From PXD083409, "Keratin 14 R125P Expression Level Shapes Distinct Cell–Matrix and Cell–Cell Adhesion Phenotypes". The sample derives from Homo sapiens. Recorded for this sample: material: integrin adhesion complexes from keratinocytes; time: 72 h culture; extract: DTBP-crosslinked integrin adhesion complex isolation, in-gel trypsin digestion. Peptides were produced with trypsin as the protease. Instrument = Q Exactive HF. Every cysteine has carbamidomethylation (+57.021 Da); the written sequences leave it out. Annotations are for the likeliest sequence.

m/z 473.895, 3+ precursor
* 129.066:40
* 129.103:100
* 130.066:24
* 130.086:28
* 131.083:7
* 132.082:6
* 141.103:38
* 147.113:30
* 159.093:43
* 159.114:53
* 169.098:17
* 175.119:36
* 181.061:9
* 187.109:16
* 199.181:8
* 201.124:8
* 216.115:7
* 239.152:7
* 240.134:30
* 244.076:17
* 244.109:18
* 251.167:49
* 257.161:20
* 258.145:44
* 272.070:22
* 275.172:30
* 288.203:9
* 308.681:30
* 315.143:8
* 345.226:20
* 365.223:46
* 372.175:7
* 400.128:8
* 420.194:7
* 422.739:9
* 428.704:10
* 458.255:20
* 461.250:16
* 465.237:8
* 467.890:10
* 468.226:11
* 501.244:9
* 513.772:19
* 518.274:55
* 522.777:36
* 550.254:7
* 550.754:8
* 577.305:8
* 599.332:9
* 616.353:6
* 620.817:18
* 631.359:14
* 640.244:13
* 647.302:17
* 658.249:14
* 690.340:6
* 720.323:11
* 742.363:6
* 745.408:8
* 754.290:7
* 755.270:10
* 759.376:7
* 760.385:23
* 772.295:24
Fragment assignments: 147.113 -> y1, 275.172 -> y2, 461.250 -> y3, 518.274 -> y4, 631.359 -> y5, 745.408 -> y6, 129.103 -> y1-H2O, 130.086 -> y1-NH3, 257.161 -> y2-H2O, 258.145 -> y2-NH3, 501.244 -> y4-NH3, 272.070 -> b2-NH3, 400.128 -> b3-H2O, 658.249 -> b5-NH3, 772.295 -> b6-NH3, 467.890 -> prec-H2O^3, 159.093 -> Imm-W, 468.226 -> prec-H2O^3 iso1
ID: QCEKENLGWQK
P(correct): 99%
Lower-ranked matches: none in contention
Molecular formula: C60H94N18O20S | Calculated mass: 1418.6612 Da | Cleavages seen: 6 of 10 | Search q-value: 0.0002 | Observed mass: 1418.663 Da | Order taken from the database: Q1-E5